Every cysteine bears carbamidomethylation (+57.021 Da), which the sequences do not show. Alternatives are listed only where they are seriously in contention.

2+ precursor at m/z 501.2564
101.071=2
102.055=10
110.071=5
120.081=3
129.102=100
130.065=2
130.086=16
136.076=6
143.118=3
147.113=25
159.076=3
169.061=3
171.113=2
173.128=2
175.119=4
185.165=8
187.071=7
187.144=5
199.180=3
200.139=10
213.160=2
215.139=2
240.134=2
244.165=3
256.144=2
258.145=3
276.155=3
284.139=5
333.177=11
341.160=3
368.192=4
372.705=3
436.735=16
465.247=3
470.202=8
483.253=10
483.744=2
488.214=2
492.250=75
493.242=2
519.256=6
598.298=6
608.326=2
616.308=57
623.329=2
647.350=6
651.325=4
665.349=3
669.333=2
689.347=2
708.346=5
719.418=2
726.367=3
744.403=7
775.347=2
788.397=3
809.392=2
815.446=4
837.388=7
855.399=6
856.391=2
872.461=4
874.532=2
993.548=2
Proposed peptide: EGAKPWGEK
Confidence in the match: 99%
Explained intensity: 82%
Bond coverage: 8 of 8
Observed mass: 1000.498 Da
Order not fixed by the main ion series: none
Fragment ions: 129.102 y1-H2O; 492.250 precursor-H2O^2+; 616.308 y5; 147.113 y1; 436.735 y8^2+; 130.086 y1-NH3; 333.177 y3; 200.139 AK internal; 483.253 b5; 102.055 a1; 470.202 PWGE internal; 187.071 b2; 837.388 b8-H2O; 744.403 y6; 598.298 y5-H2O; 855.399 b8; 519.256 y4; 708.346 b7-H2O; 284.139 PW internal; 368.192 b4-H2O; 815.446 y7; 651.325 b6-H2O; 872.461 y8; 258.145 y2-H2O; 372.705 y6^2+; 169.061 b2-H2O; 465.247 b5-H2O; 159.076 a2; 341.160 PWG internal; 276.155 y2; 256.144 PW-CO internal; 669.333 b6

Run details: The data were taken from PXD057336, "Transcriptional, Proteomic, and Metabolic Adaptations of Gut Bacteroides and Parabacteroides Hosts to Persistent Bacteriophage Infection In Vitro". Digestion: trypsin. Measured on Orbitrap Exploris 480 (HCD).